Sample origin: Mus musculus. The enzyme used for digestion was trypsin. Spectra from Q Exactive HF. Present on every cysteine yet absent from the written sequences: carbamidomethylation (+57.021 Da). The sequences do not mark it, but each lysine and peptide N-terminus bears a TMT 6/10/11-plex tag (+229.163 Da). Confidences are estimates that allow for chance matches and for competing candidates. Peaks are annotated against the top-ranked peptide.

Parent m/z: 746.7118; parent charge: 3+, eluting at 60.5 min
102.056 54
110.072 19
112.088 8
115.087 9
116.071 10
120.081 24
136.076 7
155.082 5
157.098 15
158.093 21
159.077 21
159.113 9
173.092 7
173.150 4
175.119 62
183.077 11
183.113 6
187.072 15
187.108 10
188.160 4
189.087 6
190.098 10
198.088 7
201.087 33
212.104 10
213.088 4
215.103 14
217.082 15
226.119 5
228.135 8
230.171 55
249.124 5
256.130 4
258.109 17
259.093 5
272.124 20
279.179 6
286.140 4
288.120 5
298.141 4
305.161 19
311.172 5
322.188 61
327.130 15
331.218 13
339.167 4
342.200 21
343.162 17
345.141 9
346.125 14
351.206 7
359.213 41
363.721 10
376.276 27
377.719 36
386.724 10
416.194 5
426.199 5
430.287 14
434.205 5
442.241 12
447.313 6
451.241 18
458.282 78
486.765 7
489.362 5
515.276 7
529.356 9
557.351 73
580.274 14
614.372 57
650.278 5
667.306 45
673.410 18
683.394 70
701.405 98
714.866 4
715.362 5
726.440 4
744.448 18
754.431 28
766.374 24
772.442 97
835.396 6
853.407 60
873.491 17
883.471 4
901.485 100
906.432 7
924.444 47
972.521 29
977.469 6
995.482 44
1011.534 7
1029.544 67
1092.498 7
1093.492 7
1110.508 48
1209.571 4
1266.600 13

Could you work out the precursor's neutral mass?
Neutral mass: 2237.114 Da; formula: (m/z − 1.00728) × 3.

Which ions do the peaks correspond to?
* 102.056 = imm(E)
* 112.088 = imm(R-NH3)
* 120.081 = imm(F)
* 157.098 = int VG
* 158.093 = y1-NH3
* 159.077 = int SA
* 159.113 = int SV-CO
* 173.092 = int AE-CO
* 175.119 = y1
* 183.077 = int AE-H2O
* 187.072 = int DA
* 187.108 = int SV
* 189.087 = int SE-CO
* 201.087 = int AE
* 215.103 = int VD
* 217.082 = int SE
* 226.119 = y3²⁺
* 228.135 = int AGV
* 230.171 = intact tag
* 258.109 = int EAG
* 259.093 = int EE
* 272.124 = int AEA
* 286.140 = int VDA
* 288.120 = int SAE
* 305.161 = y2-NH3
* 322.188 = y2
* 331.218 = a1
* 343.162 = int AGVD
* 345.141 = int GSAE
* 346.125 = int SEE
* 359.213 = b1
* 430.287 = a2
* 434.205 = y3-NH3
* 458.282 = b2
* 529.356 = a3
* 557.351 = b3
* 580.274 = y4
* 614.372 = b4
* 650.278 = y5-NH3
* 667.306 = y5
* 673.410 = a5
* 683.394 = b5-H2O
* 701.405 = b5
* 744.448 = a6
* 754.431 = b6-H2O
* 766.374 = y6
* 772.442 = b6
* 835.396 = y7-H2O
* 853.407 = y7
* 873.491 = a7
* 883.471 = b7-H2O
* 901.485 = b7
* 906.432 = y8-H2O
* 924.444 = y8
* 972.521 = b8
* 977.469 = y9-H2O
* 995.482 = y9
* 1011.534 = b9-H2O
* 1029.544 = b9
* 1092.498 = y10-H2O
* 1093.492 = y10-NH3
* 1110.508 = y10
* 1209.571 = y11
* 1266.600 = y12

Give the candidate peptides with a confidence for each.
  EVVGSAEAGVDAASVSEEFR (99%)

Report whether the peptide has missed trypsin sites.
No missed cleavages.

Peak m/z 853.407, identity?
The signal at m/z 853.407 is annotated y7: the last 7 residues (SVSEEFR), charge 1+.

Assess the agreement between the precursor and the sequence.
Using the theoretical m/z of 746.7078, one obtains an error of +5.4 ppm.